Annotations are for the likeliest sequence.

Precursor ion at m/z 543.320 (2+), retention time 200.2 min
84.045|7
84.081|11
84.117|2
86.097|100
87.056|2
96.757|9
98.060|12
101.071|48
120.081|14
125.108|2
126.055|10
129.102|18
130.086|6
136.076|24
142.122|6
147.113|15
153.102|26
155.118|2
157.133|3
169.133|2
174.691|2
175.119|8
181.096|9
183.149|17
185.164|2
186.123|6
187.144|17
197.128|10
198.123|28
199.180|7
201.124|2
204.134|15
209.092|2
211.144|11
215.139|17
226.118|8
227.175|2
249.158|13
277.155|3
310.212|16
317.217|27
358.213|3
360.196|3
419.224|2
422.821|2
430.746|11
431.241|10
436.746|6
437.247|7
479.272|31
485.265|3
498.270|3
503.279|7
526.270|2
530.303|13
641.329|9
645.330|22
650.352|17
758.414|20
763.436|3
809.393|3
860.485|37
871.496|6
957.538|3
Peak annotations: 175.12 (y1), 360.20 (y3), 530.30 (y5), 645.33 (y6), 758.41 (y7), 871.50 (y8), 215.14 (b2), 197.13 (b2-H2O), 310.21 (b3-H2O), 187.14 (a2), 86.10 (immonium L/I), 87.06 (immonium N)
Likeliest peptide: LTILDVAANR
Reliability: 0.99
Also possible: none close
Molecular formula: C47H84N14O15 | Theoretical neutral mass: 1084.6241 Da | Explained intensity: 31% | Bond coverage: 6 of 9 | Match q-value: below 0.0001 | Protein match: Protein phosphatase 1 regulatory subunit 7 (TRIADDRAFT_26327, B3S044) | Residues: 196-205 | Observed mass: 1084.625 Da

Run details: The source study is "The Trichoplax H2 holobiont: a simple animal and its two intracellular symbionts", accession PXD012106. The sample was prepared from Trichoplax sp. H2. The enzyme used for digestion was trypsin. MS instrument: Q Exactive | fragmentation: HCD.